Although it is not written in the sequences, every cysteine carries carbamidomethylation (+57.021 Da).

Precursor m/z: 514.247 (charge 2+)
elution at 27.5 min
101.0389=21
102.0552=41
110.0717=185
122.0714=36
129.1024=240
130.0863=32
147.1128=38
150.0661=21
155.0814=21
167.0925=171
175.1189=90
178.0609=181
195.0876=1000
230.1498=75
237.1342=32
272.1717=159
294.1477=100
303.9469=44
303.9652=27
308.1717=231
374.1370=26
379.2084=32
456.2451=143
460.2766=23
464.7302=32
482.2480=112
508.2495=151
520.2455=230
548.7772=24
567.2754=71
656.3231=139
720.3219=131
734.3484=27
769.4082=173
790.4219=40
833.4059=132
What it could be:
- GHIAEPEM[+15.9949]K 99%
Elemental formula: C43H70N12O15S; Monoisotopic mass: 1026.4804 Da; Share of listed intensity explained: 81%; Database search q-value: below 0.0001; Protein's organism: Mus musculus
Explained peaks: 195.0876 (b2) | 129.1024 (y1-18) | 308.1717 (b3) | 520.2455 (y4) | 110.0717 (Imm-H) | 769.4082 (y7-64) | 167.0925 (a2) | 508.2495 (b5) | 456.2451 (y4-64) | 656.3231 (y6-64) | 833.4059 (y7) | 720.3219 (y6) | 482.2480 (parent-64^2+) | 294.1477 (y2) | 230.1498 (y2-64) | 102.0552 (Imm-E) | 147.1128 (y1) | 130.0863 (y1-17) | 379.2084 (b4) | 734.3484 (b7) | 374.1370 (internal PEM[+15.9949])

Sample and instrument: Biological source: Mus musculus. Digest: trypsin. MS instrument: Q Exactive HF.